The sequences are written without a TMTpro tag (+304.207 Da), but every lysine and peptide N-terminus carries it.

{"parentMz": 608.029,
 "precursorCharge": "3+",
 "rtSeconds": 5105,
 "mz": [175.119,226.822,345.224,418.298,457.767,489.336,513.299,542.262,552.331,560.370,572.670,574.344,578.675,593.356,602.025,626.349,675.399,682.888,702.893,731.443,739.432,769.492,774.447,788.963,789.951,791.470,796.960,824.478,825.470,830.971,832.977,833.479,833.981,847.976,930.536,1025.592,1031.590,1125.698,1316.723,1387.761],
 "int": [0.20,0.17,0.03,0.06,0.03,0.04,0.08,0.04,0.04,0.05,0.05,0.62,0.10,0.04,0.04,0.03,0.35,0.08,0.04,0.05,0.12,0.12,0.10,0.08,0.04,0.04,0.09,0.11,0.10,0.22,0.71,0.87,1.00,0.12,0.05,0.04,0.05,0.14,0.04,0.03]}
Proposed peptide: unknown
Observed mass: 1821.065 Da

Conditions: enzyme=trypsin. The instrument was Orbitrap Fusion Lumos.